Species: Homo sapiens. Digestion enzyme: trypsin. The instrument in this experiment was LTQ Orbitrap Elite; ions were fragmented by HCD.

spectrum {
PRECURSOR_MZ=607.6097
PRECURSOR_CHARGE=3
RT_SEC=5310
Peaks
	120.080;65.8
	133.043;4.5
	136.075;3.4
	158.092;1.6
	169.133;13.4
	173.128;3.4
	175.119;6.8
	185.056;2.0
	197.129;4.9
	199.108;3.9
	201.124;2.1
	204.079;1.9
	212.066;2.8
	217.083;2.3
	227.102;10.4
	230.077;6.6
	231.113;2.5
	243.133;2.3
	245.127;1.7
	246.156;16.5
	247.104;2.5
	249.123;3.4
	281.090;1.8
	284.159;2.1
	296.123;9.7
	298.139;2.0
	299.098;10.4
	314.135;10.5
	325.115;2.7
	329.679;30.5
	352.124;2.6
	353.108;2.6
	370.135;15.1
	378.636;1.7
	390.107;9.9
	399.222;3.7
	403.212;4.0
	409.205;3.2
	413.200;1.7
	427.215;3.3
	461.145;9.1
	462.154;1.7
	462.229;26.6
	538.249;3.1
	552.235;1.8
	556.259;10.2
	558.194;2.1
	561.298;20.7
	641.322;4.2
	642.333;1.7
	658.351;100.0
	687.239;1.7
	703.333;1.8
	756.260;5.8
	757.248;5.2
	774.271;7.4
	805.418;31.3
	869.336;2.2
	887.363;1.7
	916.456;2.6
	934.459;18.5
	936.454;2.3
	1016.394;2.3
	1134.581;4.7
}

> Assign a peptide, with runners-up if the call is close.
DNC(cam)APESIEFPVSEAR (prob. 0.99)

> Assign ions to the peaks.
175.119 (y1 +R), 246.156 (y2 +A), 462.229 (y4 +SE), 561.298 (y5 +V), 658.351 (y6 +P), 329.679 (y6^2+), 805.418 (y7 +F), 403.212 (y7^2+), 934.459 (y8 +E), 1134.581 (y10 +SI), 230.077 (b2 +DN), 390.107 (b3 +C(cam)), 461.145 (b4 +A), 558.194 (b5 +P), 687.239 (b6 +E), 774.271 (b7 +S), 887.363 (b8 +I), 1016.394 (b9 +E), 158.092 (y1-NH3), 641.322 (y6-NH3), 916.456 (y8-H2O), 212.066 (b2-H2O), 756.260 (b7-H2O), 757.248 (b7-NH3), 169.133 (internal-PV-CO), 173.128 (internal-SI-CO), 197.129 (internal-PV), 199.108 (internal-PE-CO), 201.124 (internal-SI), 217.083 (internal-ES), 227.102 (internal-PE), 243.133 (internal-IE), 245.127 (internal-FP), 284.159 (internal-PVS), 296.123 (internal-PES-H2O), 298.139 (internal-APE), 314.135 (internal-PES), 413.200 (internal-PVSE), 427.215 (internal-PESI), 556.259 (internal-PESIE), 703.333 (internal-PESIEF), 120.080 (immonium F), 133.043 (immonium C(cam))

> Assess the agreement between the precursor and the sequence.
+1.4 ppm, based on a calculated m/z of 607.6088.